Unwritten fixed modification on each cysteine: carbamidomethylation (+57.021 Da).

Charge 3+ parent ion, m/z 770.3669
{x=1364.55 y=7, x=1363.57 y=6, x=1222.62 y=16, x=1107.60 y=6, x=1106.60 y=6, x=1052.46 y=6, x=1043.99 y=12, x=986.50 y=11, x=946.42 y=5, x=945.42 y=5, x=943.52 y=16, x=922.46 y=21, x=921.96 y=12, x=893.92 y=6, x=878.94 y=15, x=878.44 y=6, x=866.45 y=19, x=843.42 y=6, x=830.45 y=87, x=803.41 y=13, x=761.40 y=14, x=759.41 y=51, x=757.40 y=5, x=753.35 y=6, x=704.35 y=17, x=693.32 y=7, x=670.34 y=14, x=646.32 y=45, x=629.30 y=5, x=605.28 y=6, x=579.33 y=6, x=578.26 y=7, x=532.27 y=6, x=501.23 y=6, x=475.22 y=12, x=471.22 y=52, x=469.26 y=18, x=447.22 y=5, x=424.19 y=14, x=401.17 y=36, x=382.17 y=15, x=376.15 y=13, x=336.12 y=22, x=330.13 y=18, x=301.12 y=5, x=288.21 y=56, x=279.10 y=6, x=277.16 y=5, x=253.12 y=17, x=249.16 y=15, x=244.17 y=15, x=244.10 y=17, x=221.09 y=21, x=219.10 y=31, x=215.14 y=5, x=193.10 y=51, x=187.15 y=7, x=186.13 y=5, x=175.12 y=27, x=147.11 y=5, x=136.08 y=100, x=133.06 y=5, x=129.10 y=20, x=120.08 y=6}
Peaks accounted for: {"y1 +R": 175.12, "y2 +L": 288.21, "y4 +ED": 532.27, "y5 +N": 646.32, "y6 +L": 759.41, "y7 +A": 830.45, "y8 +I": 943.52, "y9 +Y": 1106.60, "y13 2+": 761.40, "y15 2+ +AY": 878.44, "b2 +YN(deam)": 279.10, "y5-NH3": 629.30, "b16-NH3 2+": 945.42, "int YDG": 336.12, "imm. F": 120.08, "imm. Y": 136.08, "y9 13C": 1107.60}
Candidate sequences:
#1 YN(deam)QFAYDGKDYIALNEDLR, fairly confident
#2 YNQFAYDGKDYIALNEDLR picked at isotope +1, doubtful
Modified residues: deamidation on N2; Mass error: +6.1 ppm; Bond coverage: 11 of 18; Precursor neutral mass: 2308.079 Da

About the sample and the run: The sample is from Homo sapiens. Peptide fragmentation: HCD.